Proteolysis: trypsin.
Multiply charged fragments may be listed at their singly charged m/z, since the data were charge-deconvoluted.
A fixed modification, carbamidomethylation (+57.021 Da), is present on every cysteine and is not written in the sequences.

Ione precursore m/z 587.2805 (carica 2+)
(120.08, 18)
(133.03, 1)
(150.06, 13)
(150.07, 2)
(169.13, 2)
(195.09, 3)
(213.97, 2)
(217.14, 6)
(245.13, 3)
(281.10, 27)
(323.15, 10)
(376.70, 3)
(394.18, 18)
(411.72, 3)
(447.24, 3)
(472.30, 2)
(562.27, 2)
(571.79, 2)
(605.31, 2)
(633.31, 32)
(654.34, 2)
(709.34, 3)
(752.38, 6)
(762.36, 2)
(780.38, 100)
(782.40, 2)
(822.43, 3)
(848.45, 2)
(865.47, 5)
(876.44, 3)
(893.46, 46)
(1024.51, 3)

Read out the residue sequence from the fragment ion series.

The neutral mass calculated from the precursor m/z 587.2805 and charge 2+ is 1172.546 Da.

Here is the b series, read from the N-terminus and starting from a proton (1.007):
b2 195.09: +194.08 = a gap consistent with G + H
b3 323.15: +128.06 = Q
b4 394.18: +71.03 = A
b6 562.27: +168.09 = a gap consistent with A + P
b7 633.31: +71.04 = A
b8 780.38: +147.07 = F
b9 893.46: +113.08 = L/I
b10 1024.51: +131.05 = M
Going from the last b ion to the whole peptide (MH+ minus water): 131.03 = M

Reading, N- to C-terminus: [gap 194.08]QA[gap 168.09]AFLMM (unresolved stretches are given as masses). L stands for leucine or isoleucine, which have the same mass.

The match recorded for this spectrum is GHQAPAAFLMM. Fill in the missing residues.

194.08 = GH (calculated 194.080)
168.09 = PA (calculated 168.090)
The whole peptide comes to 1172.547 Da, against 1172.546 measured.

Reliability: 99%
Assigned peaks:
y1+	150.06
y2+	281.10
b2+	195.09
b3+	323.15
b4+	394.18
b6+	562.27
b7+	633.31
b8+	780.38
b9+	893.46
b9++	447.24
b10+	1024.51
b8-H2O+	762.36
b9-NH3+	876.44
a8+	752.38
a9+	865.47
int. LM-CO	217.14
int. LM	245.13
imm. F	120.08